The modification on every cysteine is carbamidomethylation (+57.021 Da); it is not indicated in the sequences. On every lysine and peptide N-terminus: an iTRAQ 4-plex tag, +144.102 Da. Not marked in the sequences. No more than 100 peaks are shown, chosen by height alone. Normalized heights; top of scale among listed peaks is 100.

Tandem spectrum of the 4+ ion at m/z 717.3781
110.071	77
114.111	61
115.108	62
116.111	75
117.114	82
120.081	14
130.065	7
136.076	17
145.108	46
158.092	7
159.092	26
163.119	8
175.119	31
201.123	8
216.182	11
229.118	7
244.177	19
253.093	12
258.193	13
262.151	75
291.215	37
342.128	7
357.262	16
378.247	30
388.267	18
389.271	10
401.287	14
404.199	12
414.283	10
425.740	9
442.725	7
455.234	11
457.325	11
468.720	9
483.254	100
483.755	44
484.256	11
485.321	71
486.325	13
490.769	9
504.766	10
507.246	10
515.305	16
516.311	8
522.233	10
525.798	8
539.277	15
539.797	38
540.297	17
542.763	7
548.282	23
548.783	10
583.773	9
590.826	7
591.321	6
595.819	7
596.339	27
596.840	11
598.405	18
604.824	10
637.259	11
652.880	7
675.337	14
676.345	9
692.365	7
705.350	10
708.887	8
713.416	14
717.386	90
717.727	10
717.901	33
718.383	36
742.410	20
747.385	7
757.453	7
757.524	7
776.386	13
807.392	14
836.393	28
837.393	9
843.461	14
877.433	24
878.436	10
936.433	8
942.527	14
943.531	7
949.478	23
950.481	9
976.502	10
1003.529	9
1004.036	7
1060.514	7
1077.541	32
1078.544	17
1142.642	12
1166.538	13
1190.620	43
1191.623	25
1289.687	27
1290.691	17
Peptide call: IVGAPMHDLLLWNNATVTTCHSK
Confidence: 99%
Formula: C121[13C]6H204N34[15N]2O35S2
Monoisotopic mass: 2865.4873 Da
Intensity explained: 54%
Source protein: C-1-tetrahydrofolate synthase, cytoplasmic (Mthfd1, Q922D8)
Fragment annotation: [(483.254, "b8^2"), (117.114, "tag reporter"), (110.071, "immonium H"), (116.111, "tag reporter"), (485.321, "b4"), (115.108, "tag reporter"), (114.111, "tag reporter"), (145.108, "cleaved tag"), (483.755, "b8^2 13C"), (539.797, "b9^2"), (291.215, "y1"), (1077.541, "y8"), (378.247, "y2"), (596.339, "b10^2"), (159.092, "immonium W"), (877.433, "y6"), (540.297, "b9^2 13C"), (1078.544, "y8 13C"), (515.305, "y3"), (357.262, "b2"), (539.277, "y8^2"), (713.416, "b6"), (675.337, "y4"), (258.193, "b1"), (486.325, "b4 13C"), (776.386, "y5"), (253.093, "internal HD"), (596.840, "b10^2 13C"), (457.325, "a4"), (484.256, "b8^2 13C2"), (878.436, "y6 13C"), (414.283, "b3"), (976.502, "y7"), (425.740, "b7^2"), (676.345, "y4 13C"), (201.123, "internal TV"), (516.311, "y3 13C"), (1060.514, "y8-17"), (229.118, "internal DL"), (652.880, "b11^2")]

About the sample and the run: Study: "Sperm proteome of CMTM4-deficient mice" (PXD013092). The specimen is from Mus musculus. The sample: material: sperm; itraq mix: Cmtm4 knockout and wild type. Proteins were subjected to digestion with trypsin. The instrument in this experiment was Q Exactive.